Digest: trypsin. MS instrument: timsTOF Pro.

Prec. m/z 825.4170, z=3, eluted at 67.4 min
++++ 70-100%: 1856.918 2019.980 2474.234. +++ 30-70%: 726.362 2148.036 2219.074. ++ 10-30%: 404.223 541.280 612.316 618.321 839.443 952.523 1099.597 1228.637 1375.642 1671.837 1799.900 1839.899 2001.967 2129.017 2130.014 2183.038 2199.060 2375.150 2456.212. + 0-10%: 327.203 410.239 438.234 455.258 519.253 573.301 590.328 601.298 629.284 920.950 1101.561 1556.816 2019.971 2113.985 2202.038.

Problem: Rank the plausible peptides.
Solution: VGVAQYGQDTQVEFLLNAHQTR, 99%

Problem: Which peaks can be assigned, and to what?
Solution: 327.203 is b4; 404.223 is y3; 438.234 is b5-17; 455.258 is b5; 541.280 is y4; 590.328 is a6; 601.298 is b6-17; 612.316 is y5; 618.321 is b6; 726.362 is y6; 839.443 is y7; 952.523 is y8; 1099.597 is y9; 1228.637 is y10; 1375.642 is b13; 1556.816 is y13; 1671.837 is y14; 1799.900 is y15; 1839.899 is y16-17; 1856.918 is y16; 2001.967 is y17-18; 2019.980 is y17; 2130.014 is y18-18; 2148.036 is y18; 2199.060 is b20; 2202.038 is y19-17; 2219.074 is y19; 2375.150 is y21; 2474.234 is precursor

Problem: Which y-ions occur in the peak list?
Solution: y3, y4, y5, y6, y7, y8, y9, y10, y13, y14, y15, y16, y17, y18, y19 and y21.

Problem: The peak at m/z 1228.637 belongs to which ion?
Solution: Ion: y10. m/z: 1228.637. Corresponds to the last 10 residues (EFLLNAHQTR), charge 1+.